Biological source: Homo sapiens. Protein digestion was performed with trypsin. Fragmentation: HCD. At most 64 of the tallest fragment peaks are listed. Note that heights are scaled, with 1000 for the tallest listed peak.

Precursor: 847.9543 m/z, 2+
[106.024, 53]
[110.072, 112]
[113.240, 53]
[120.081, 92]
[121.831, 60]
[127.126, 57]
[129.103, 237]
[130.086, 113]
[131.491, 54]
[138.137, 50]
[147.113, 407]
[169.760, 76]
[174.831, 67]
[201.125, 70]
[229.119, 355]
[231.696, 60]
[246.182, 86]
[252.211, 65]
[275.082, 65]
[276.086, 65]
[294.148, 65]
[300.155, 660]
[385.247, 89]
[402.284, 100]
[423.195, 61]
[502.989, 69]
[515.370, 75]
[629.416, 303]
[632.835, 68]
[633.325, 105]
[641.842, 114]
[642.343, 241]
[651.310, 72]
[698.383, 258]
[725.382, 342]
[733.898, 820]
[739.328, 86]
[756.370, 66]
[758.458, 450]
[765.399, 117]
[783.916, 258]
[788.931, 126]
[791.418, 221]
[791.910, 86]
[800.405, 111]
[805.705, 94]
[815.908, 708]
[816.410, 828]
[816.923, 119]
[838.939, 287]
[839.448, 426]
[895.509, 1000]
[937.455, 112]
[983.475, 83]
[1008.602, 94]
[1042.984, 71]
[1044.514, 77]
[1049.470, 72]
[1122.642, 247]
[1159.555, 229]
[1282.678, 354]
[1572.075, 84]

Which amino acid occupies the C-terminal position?
Lysine (K)

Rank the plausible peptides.
1) LDALC[Carbamidomethyl]NIHENIRVK (99%)

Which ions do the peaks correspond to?
y1+ (147.113) | y2+ (246.182) | y3+ (402.284) | y4+ (515.370) | y5+ (629.416) | y6+ (758.458) | y7+ (895.509) | y8+ (1008.602) | y9+ (1122.642) | y10+ (1282.678) | y10++ (641.842) | y11++ (698.383) | y12++ (733.898) | y13++ (791.418) | b2+ (229.119) | b3+ (300.155) | b7+ (800.405) | b8+ (937.455) | y1-H2O+ (129.103) | y1-NH3+ (130.086) | y10-H2O++ (632.835) | y10-NH3++ (633.325) | y12-NH3++ (725.382) | b9-NH3+ (1049.470) | a2+ (201.125) | prec-H2O++ (838.939) | prec-NH3++ (839.448) | internal-C[Carbamidomethyl]N (275.082) | imm H (110.072)

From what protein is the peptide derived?
Coatomer subunit alpha (COPA, P53621), residues 518 to 531.

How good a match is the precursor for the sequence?
We calculate m/z 847.9540, so the error is +0.4 ppm.